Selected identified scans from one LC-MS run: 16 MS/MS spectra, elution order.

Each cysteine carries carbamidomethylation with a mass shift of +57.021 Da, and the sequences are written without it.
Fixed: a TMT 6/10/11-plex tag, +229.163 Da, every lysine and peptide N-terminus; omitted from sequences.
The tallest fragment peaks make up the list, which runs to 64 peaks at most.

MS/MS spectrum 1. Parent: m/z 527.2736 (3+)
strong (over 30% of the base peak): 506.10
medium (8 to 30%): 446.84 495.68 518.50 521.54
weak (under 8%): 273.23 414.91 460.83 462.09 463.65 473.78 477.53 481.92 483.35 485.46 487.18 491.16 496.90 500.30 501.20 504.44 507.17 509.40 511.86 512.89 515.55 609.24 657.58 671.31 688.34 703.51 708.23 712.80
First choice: TNQDAM(+15.99)ETLRR
How sure: 0.90
Precursor mass error: +0.2 ppm
Share of listed intensity explained: 28%
Neutral mass: 1578.799 Da
What each peak is: 446.84: y7^2, 495.68: y8-H2O^2 or y8-NH3^2, 509.40: b7-H2O^2, 518.50: b7^2, 521.54: precursor-H2O^3, 688.34: b4, 703.51: b10^2

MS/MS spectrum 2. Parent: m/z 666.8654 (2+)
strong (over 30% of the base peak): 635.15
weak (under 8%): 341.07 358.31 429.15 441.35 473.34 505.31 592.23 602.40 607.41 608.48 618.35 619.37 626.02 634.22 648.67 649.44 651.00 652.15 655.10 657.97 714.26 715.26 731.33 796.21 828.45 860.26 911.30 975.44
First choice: QM(+15.99)PEEPK
How sure: 0.90
Precursor mass error: +0.1 ppm
Share of listed intensity explained: 13%
Neutral mass: 1331.716 Da
What each peak is: 473.34: y2, 505.31: b2, 657.97: precursor-H2O^2, 828.45: y5, 860.26: b5

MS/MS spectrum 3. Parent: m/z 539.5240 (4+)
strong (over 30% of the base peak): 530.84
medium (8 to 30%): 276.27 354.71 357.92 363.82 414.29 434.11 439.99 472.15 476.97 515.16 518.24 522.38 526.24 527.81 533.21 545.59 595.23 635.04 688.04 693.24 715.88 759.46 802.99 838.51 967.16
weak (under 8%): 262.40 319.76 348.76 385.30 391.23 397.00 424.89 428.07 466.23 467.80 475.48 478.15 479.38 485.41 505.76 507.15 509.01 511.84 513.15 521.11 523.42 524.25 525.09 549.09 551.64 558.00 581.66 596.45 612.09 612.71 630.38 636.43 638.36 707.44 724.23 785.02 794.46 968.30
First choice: AIHSSGLGHVENEEQYR
How sure: 0.99
Precursor mass error: +0.6 ppm
Share of listed intensity explained: 28%
Neutral mass: 2154.067 Da
What each peak is: 276.27: b3^2, 414.29: b2, 439.99: b11^3, 466.23: y3, 476.97: b8^2, 545.59: b9^2, 595.23: y4, 638.36: b4, 715.88: y12^2, 724.23: y5, 759.46: y13^2, 802.99: y14^2, 838.51: y6, 967.16: y7, 968.30: y7 isotope

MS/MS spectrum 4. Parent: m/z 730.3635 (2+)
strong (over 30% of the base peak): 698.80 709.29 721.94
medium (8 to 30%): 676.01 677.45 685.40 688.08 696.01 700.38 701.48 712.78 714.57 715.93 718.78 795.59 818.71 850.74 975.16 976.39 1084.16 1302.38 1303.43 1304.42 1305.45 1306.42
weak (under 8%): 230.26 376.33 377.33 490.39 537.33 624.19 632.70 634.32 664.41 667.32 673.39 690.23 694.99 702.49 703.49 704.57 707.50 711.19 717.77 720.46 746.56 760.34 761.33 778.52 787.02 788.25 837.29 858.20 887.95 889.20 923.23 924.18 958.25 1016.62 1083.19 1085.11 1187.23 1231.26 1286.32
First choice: FCSYTSPNVR
How sure: 0.90
Precursor mass error: -0.3 ppm
Share of listed intensity explained: 3%
Neutral mass: 1458.712 Da
What each peak is: 537.33: b2, 624.19: b3, 673.39: y6

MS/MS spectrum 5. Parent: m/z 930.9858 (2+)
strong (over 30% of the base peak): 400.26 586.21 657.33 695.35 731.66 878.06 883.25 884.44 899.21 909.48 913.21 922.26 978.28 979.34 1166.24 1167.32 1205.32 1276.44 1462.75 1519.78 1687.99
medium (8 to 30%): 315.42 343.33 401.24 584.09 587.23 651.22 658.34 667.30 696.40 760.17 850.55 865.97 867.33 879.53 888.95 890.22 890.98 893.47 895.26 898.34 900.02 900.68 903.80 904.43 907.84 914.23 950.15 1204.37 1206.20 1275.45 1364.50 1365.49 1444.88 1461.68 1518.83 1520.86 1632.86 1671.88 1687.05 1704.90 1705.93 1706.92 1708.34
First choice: LGPPTPGEPEAPAQDR
How sure: 0.99
Precursor mass error: -0.5 ppm
Share of listed intensity explained: 36%
Neutral mass: 1859.957 Da
What each peak is: 343.33: b1, 400.26: b2, 401.24: b2 isotope, 584.09: y11^2, 586.21: y5, 587.23: y5 isotope, 657.33: y6, 658.34: y6 isotope, 667.30: a5, 695.35: b5, 731.66: y14^2, 760.17: y15^2, 883.25: y8, 922.26: precursor-H2O^2, 978.28: b8, 1166.24: y11, 1204.37: b10, 1275.45: b11, 1364.50: y13, 1461.68: y14, 1518.83: y15

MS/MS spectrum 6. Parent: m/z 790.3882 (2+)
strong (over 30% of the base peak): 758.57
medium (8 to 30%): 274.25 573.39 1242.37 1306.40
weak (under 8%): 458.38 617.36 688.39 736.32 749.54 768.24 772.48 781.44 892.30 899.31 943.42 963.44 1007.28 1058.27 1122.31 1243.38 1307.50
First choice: IDDM(+15.99)TAAPMDVR
How sure: 0.90
Precursor mass error: +2.1 ppm
Share of listed intensity explained: 31%
Neutral mass: 1578.762 Da
What each peak is: 274.25: y2, 458.38: b2, 573.39: b3, 617.36: y5, 688.39: y6, 781.44: precursor-H2O^2, 892.30: b6, 963.44: b7, 1007.28: y9, 1306.40: b10, 1307.50: b10 isotope

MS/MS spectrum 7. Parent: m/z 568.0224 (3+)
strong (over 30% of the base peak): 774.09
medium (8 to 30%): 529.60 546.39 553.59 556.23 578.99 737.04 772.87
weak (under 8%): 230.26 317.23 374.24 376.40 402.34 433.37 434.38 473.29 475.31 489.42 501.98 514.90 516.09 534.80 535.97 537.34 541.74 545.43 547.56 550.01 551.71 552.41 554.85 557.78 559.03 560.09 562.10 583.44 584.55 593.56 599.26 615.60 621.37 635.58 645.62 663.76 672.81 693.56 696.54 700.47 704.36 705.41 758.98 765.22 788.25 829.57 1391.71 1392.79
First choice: SGYYKVLGK
How sure: 0.99
Precursor mass error: +1.2 ppm
Share of listed intensity explained: 26%
Neutral mass: 1701.045 Da
What each peak is: 376.40: y1, 433.37: y2, 434.38: y2 isotope, 501.98: y5^2, 529.60: b5^2, 537.34: b3, 546.39: y3, 547.56: y3 isotope, 562.10: precursor-H2O^3, 578.99: b6^2, 583.44: y6^2, 635.58: b7^2, 645.62: y4, 693.56: y8^2, 700.47: b4

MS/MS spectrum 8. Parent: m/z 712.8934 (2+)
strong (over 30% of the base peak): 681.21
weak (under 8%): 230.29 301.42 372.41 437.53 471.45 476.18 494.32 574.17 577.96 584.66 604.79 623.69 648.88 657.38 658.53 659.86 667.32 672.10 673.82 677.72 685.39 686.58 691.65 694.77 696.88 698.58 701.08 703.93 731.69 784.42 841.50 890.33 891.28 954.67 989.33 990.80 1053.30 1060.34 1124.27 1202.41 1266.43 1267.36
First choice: AAVLEAM(+15.99)TAFR
How sure: 0.90
Precursor mass error: +1.8 ppm
Share of listed intensity explained: 8%
Neutral mass: 1423.772 Da
What each peak is: 372.41: b2, 471.45: b3, 584.66: b4, 703.93: precursor-H2O^2, 954.67: y8

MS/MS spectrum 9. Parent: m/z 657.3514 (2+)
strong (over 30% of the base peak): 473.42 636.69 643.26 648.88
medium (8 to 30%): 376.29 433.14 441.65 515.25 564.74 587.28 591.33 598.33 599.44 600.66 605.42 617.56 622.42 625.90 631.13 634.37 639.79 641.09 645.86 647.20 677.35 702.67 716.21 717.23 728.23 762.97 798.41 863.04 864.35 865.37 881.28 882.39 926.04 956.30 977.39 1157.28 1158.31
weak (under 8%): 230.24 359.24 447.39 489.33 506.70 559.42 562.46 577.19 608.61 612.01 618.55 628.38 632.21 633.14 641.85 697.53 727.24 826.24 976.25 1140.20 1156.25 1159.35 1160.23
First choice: EVEEFLYR
How sure: 0.90
Precursor mass error: +1.2 ppm
Share of listed intensity explained: 7%
Neutral mass: 1312.688 Da
What each peak is: 359.24: b1, 433.14: y3-H2O, 559.42: a3, 587.28: b3, 598.33: y4, 716.21: b4, 727.24: y5

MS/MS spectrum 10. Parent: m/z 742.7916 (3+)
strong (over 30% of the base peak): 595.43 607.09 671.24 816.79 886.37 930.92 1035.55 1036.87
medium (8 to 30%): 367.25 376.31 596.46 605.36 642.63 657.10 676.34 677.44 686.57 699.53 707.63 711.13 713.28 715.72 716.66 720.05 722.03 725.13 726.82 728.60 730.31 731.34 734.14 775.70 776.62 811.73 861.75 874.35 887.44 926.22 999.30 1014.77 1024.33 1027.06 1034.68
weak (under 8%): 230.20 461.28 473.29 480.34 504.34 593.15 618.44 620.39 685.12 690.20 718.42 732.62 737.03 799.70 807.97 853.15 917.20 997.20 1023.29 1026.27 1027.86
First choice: HLDFLKQPLATQK
How sure: 0.99
Precursor mass error: +1.1 ppm
Share of listed intensity explained: 49%
Neutral mass: 2225.353 Da
What each peak is: 367.25: b1, 376.31: y1, 480.34: b2, 504.34: y2, 595.43: b3, 596.46: b3 isotope, 605.36: y3, 607.09: b6^2, 671.24: b7^2, 676.34: y4, 677.44: y4 isotope, 686.57: y8^2, 737.03: precursor-H2O^3, 811.73: b10^2, 816.79: y10^2, 853.15: b11-H2O^2, 874.35: y11^2, 886.37: y6, 887.44: y6 isotope, 917.20: b12-H2O^2, 926.22: b12^2, 930.92: y12^2

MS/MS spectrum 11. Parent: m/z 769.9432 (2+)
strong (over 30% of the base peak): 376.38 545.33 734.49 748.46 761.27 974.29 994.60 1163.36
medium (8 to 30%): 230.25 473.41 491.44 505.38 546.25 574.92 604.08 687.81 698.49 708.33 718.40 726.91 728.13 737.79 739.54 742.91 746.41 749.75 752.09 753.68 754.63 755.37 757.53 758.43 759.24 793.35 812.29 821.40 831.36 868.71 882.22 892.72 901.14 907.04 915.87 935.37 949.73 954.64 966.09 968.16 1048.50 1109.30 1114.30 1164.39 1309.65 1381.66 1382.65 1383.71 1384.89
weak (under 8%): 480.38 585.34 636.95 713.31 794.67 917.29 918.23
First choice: SLDYLNLDK
How sure: 0.99
Precursor mass error: -2.5 ppm
Share of listed intensity explained: 37%
Neutral mass: 1537.872 Da
What each peak is: 376.38: y1, 491.44: y2, 545.33: b3, 546.25: b3 isotope, 708.33: b4, 718.40: y4, 761.27: precursor-H2O^2, 821.40: b5, 831.36: y5, 917.29: b6-H2O, 935.37: b6, 994.60: y6, 1048.50: b7, 1163.36: b8, 1164.39: b8 isotope

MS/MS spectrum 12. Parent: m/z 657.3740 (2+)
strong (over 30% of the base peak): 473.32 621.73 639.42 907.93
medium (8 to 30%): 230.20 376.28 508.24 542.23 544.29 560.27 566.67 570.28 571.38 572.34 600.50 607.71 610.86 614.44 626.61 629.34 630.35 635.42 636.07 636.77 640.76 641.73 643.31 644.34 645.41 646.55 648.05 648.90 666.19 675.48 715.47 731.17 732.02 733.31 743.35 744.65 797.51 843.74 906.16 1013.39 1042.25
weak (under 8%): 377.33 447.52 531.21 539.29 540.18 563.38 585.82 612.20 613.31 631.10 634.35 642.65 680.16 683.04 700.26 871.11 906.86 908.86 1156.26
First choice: AALEEWLPR
How sure: 0.90
Precursor mass error: -0.6 ppm
Share of listed intensity explained: 7%
Neutral mass: 1312.733 Da
What each peak is: 571.38: y4, 614.44: b4, 700.26: y5, 743.35: b5, 1013.39: y8

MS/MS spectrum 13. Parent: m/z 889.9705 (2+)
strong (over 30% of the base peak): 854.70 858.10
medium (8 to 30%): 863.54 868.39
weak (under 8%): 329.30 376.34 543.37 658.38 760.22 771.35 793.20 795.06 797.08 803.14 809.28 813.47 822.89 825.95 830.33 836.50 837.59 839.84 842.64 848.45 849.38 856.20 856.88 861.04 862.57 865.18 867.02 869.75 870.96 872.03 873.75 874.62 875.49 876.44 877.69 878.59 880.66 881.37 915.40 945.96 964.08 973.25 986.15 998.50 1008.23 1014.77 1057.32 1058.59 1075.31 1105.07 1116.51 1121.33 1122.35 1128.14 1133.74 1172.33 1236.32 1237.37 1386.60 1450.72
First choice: VVDDLNPM(+15.99)LNFTR
How sure: 0.90
Precursor mass error: +1.6 ppm
Share of listed intensity explained: 10%
Neutral mass: 1777.926 Da
What each peak is: 543.37: b3, 658.38: b4, 771.35: b5, 868.39: b6-NH3, 1121.33: y9, 1122.35: y9 isotope

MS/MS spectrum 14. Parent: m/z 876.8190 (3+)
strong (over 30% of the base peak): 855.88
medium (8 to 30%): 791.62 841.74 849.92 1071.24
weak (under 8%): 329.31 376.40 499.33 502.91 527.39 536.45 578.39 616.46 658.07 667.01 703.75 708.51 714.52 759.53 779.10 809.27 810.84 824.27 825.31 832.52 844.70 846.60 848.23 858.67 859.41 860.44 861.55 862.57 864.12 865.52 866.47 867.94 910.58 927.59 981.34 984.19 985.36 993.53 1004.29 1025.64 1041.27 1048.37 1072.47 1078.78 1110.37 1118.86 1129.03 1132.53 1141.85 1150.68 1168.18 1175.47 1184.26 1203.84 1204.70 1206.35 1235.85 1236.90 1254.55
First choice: VWM(+15.99)LTGDKLETATCTAK
How sure: 0.99
Precursor mass error: +3.1 ppm
Share of listed intensity explained: 5%
Neutral mass: 2627.435 Da
What each peak is: 376.40: y1, 862.57: y6-H2O, 867.94: y12-H2O^2, 984.19: y14^2, 1150.68: y16^2

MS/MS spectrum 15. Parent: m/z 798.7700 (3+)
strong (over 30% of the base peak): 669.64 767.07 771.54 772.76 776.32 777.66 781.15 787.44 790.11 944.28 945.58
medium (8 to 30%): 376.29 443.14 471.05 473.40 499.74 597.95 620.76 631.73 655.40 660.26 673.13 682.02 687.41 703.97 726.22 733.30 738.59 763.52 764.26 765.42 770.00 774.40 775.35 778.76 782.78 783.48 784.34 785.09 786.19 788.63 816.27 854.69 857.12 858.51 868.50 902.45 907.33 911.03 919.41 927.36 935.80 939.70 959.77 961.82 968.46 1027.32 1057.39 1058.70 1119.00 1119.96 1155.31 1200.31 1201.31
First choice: LFHTETLEHLQEINIATR
How sure: 0.90
Precursor mass error: -1.0 ppm
Share of listed intensity explained: 25%
Neutral mass: 2393.288 Da
What each peak is: 597.95: y10^2, 669.64: b9^2, 687.41: y6, 726.22: b10^2, 781.15: b11-H2O^2, 790.11: b11^2, 816.27: y7, 854.69: b12^2, 911.03: b13^2, 944.28: y8

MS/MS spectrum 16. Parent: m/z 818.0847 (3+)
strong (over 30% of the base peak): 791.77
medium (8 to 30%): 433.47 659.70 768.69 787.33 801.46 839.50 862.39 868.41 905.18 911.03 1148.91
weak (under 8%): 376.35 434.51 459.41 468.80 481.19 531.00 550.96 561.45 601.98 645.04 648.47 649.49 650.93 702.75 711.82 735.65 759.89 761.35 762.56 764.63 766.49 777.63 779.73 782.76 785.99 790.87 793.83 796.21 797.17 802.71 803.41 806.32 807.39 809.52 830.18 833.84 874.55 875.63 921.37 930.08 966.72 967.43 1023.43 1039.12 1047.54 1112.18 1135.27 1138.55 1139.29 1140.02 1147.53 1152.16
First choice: SKNNWNDVDDFNWLAR
How sure: 0.90
Precursor mass error: -0.6 ppm
Share of listed intensity explained: 6%
Neutral mass: 2451.232 Da
What each peak is: 659.70: b7^2, 766.49: b9^2, 806.32: y6, 807.39: y6 isotope, 921.37: y7

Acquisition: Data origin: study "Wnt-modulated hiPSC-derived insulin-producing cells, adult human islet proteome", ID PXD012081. Sample source (organism): Homo sapiens. The study tests whether modulating Wnt signalling (WNT3A, WNT4, WNT5A, WNT5B, WNT5A plus WNT5B, or the tankyrase inhibitor G007-LK) helps hiPSC-derived stage 7 insulin-producing cells mature toward adult human islets. Cells from three hiPSC lines at stages S6, S7 day 7, S7 day 14 and Wnt-modulated S7 cells, together with pooled adult human islets, were compared by TMT 11-plex global proteomics. Each LC-MS run is one basic-pH fraction of a multiplexed pool, so each run holds all conditions. Experimental condition: run type: fraction series; material: hiPSC-derived pancreatic endocrine cells and adult pancreatic islets (mixed in TMT pool); extract: basic pH reversed-phase peptide fraction. Digestion was done with trypsin. Instrument: Orbitrap Fusion; fragmentation: CID. Fragment m/z values are accurate only to about 0.5.